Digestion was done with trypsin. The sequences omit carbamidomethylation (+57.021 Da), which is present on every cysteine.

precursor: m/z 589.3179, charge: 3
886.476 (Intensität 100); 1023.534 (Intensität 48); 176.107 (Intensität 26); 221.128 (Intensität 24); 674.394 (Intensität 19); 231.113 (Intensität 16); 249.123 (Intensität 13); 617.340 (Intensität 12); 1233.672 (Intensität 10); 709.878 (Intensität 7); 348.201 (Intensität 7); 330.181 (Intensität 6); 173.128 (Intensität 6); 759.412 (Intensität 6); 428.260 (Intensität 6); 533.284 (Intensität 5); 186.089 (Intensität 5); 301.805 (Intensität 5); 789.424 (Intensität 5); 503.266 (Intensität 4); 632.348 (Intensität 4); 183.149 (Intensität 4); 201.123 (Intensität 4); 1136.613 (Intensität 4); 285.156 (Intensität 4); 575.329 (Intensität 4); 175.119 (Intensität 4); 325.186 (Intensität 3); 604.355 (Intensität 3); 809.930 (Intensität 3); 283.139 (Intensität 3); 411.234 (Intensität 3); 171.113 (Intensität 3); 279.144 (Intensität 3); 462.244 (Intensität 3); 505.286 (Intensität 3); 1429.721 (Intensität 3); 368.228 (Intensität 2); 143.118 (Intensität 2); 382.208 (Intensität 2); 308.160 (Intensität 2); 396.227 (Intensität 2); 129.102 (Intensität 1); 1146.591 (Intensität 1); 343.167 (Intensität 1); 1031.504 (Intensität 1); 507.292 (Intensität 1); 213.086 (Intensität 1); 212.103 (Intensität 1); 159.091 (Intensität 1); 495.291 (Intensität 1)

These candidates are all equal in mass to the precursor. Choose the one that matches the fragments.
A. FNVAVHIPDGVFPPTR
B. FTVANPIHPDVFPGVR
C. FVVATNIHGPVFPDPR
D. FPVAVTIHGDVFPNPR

The answer is B.

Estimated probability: 99%
Ions assigned: y(8) 886.476 | y(9) 1023.534 | a(2) 221.128 | y(6) 674.394 | b(2)-H2O 231.113 | b(2) 249.123 | y(11)^2+ 617.340 | y(11) 1233.672 | y(13)^2+ 709.878 | internal PIH 348.201 | b(3)-H2O 330.181 | internal TV-CO 173.128 | y(14)^2+ 759.412 | y(4) 428.260 | internal AN 186.089 | y(7) 789.424 | y(9)-H2O^2+ 503.266 | internal TV 201.123 | y(10) 1136.613 | internal VAN 285.156 | y(5) 575.329 | y(1) 175.119 | internal NPI 325.186 | y(15)^2+ 809.930 | internal ANP 283.139 | y(4)-NH3 411.234 | internal VA 171.113 | internal NPIH 462.244 | internal VA-CO 143.118 | internal VANP 382.208 | internal PD 213.086 | internal NP 212.103